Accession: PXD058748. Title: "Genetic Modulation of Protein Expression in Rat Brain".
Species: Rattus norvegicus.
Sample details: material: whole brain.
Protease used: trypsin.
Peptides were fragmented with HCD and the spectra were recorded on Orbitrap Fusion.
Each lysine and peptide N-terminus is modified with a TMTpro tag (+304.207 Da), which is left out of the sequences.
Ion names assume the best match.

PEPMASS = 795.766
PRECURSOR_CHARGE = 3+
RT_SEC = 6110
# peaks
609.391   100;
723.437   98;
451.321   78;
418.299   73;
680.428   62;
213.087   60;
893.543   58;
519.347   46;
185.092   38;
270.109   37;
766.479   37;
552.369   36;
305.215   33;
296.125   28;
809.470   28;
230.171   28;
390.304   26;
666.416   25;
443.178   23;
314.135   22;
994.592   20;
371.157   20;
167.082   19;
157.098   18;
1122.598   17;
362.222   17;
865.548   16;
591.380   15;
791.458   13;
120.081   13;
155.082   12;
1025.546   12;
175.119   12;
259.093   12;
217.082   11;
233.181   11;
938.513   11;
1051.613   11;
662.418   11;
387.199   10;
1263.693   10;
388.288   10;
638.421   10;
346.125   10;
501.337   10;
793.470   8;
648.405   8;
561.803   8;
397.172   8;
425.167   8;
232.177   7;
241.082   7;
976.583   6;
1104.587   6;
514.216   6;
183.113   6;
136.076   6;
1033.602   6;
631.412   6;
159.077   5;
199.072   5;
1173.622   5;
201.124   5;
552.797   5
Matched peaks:
451.321: y(1)
552.369: y(2)
609.391: y(3)
680.428: y(4)
809.470: y(5)
938.513: y(6)
1025.546: y(7)
1122.598: y(8)
561.803: y(8)^2+
418.299: b(1)
519.347: b(2)
666.416: b(3)
723.437: b(4)
893.543: b(6)
994.592: b(7)
1051.613: b(8)
1263.693: b(10)
591.380: y(3)-18
662.418: y(4)-18
791.458: y(5)-18
1104.587: y(8)-18
552.797: y(8)-18^2+
501.337: b(2)-18
648.405: b(3)-18
976.583: b(7)-18
1033.602: b(8)-18
390.304: a(1)
638.421: a(3)
865.548: a(6)
155.082: int GP
157.098: int PS-28
159.077: int TG
167.082: int PS-18
183.113: int VT-18
185.092: int PS
199.072: int SE-18
201.124: int VT
213.087: int PD
217.082: int SE
241.082: int EE-18
259.093: int EE
270.109: int GPD
296.125: int PSE-18
314.135: int PSE
346.125: int SEE
371.157: int TGPD
397.172: int PDPS
443.178: int PSEE
514.216: int PSEEA
120.081: immonium F
305.215: intact tag
What it could be:
- LTFGAVTGPDPSEEAGTK (0.99)
Molecular formula: C93[13C]14H171N21[15N]4O35; Matched intensity: 88%; Bonds covered: 15 of 17; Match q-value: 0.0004; Source protein: Protein-glutamine gamma-glutamyltransferase 2 (Tgm2, Q9WVJ6); Position in protein: 57-74; Species: Rattus norvegicus; Order taken from the database: A5-V6, P9-D10